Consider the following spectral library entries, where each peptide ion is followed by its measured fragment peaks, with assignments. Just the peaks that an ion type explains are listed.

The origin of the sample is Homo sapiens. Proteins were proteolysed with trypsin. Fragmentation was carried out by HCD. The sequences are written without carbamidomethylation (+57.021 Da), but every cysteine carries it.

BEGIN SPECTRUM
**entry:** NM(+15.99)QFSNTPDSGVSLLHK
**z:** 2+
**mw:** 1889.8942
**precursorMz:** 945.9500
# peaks
m/z 1612.791 (7) = y15-NH3
m/z 1501.764 (18) = y14
m/z 1484.736 (9) = y14-NH3
m/z 1354.698 (51) = y13
m/z 1337.672 (10) = y13-NH3
m/z 1336.686 (8) = y13-H2O
m/z 1267.665 (15) = y12
m/z 1250.640 (7) = y12-NH3
m/z 1153.620 (26) = y11
m/z 1135.601 (7) = y11-H2O
m/z 1052.574 (100) = y10
m/z 1034.562 (9) = y10-H2O
m/z 955.522 (4) = y9
m/z 840.496 (33) = y8
m/z 839.334 (4) = b7
m/z 822.310 (8) = b7-NH3
m/z 806.906 (9) = y15-NH3++
m/z 806.410 (4) = y15-H2O++
m/z 753.463 (12) = y7
m/z 696.439 (4) = y6
m/z 597.372 (31) = y5
m/z 537.212 (20) = b4
m/z 520.187 (8) = b4-NH3
m/z 510.341 (10) = y4
m/z 509.218 (11) = a4
m/z 397.256 (14) = y3
m/z 390.145 (51) = b3
m/z 373.117 (9) = b3-NH3
m/z 326.146 (19) = b3-CH4SO
m/z 284.172 (32) = y2
m/z 276.134 (4) = int QF
m/z 276.101 (10) = int M(+15.99)Q
m/z 266.161 (12) = y2-H2O
m/z 262.086 (61) = b2
m/z 251.150 (8) = int LH
m/z 245.059 (10) = b2-NH3
m/z 198.087 (10) = b2-CH4SO
m/z 147.113 (9) = y1
m/z 129.102 (14) = y1-H2O
m/z 110.072 (22) = imm. H
m/z 101.071 (11) = imm. Q
END SPECTRUM
Confidence: 0.90

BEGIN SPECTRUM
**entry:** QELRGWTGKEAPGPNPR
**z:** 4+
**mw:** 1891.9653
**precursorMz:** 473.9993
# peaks
m/z 928.466 (25) = b8
m/z 911.440 (16) = b8-NH3
m/z 854.414 (13) = b7-NH3
m/z 837.418 (16) = y8
m/z 753.367 (13) = b6-NH3
m/z 708.379 (17) = y7
m/z 697.347 (17) = b13-NH3++
m/z 637.341 (100) = y6
m/z 620.312 (41) = y6-NH3
m/z 619.817 (15) = b11-H2O++
m/z 584.793 (20) = b10-NH3++
m/z 584.301 (12) = b10-H2O++
m/z 567.288 (12) = b5-NH3
m/z 562.296 (6) = y11++
m/z 545.961 (6) = y15+++
m/z 540.288 (82) = y5
m/z 523.262 (5) = y5-NH3
m/z 519.777 (16) = b9-H2O++
m/z 511.772 (5) = y10++
m/z 510.266 (9) = b4-NH3
m/z 483.266 (64) = y4
m/z 469.745 (31) = prec-NH3++++
m/z 469.495 (25) = prec-H2O++++
m/z 386.212 (27) = y3
m/z 369.188 (11) = y3-NH3
m/z 366.176 (5) = int PGPN
m/z 319.174 (56) = y6++
m/z 272.171 (46) = y2
m/z 255.145 (14) = y2-NH3
m/z 242.137 (31) = y4++
m/z 240.098 (5) = b2-H2O
m/z 212.103 (12) = int PN
m/z 186.123 (9) = int GK
m/z 175.119 (12) = y1
m/z 159.091 (9) = imm. W
m/z 155.081 (9) = int PG
END SPECTRUM
Confidence: 0.99

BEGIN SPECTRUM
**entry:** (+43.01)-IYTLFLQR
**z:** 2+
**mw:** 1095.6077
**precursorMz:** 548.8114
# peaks
m/z 940.525 (20) = y7
m/z 922.511 (6) = b7
m/z 777.461 (33) = y6
m/z 676.414 (22) = y5
m/z 563.330 (38) = y4
m/z 416.262 (9) = y3
m/z 403.198 (15) = b3-H2O
m/z 378.201 (4) = int YTL
m/z 320.160 (8) = b2
m/z 303.178 (4) = y2
m/z 286.151 (7) = y2-NH3
m/z 175.119 (19) = y1
m/z 157.097 (39) = b1
m/z 136.076 (83) = imm. Y
m/z 129.103 (100) = a1
m/z 120.081 (4) = imm. F
m/z 86.097 (51) = imm. L/I
END SPECTRUM
Confidence: 0.99

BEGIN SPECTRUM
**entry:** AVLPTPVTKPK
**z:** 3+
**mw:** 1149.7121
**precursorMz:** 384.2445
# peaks
m/z 867.533 (9) = y8
m/z 770.476 (16) = y7
m/z 669.430 (100) = y6
m/z 572.378 (13) = y5
m/z 473.311 (23) = y4
m/z 434.269 (12) = y8++
m/z 426.271 (19) = int PVTK
m/z 372.260 (9) = y3
m/z 335.218 (46) = y6++
m/z 326.213 (12) = y6-H2O++
m/z 298.177 (16) = int TPV
m/z 284.197 (8) = b3
m/z 244.166 (30) = y2
m/z 226.155 (8) = y2-H2O
m/z 171.113 (94) = b2
m/z 147.113 (7) = y1
m/z 143.118 (83) = a2
m/z 129.102 (29) = y1-H2O
END SPECTRUM
Confidence: 0.99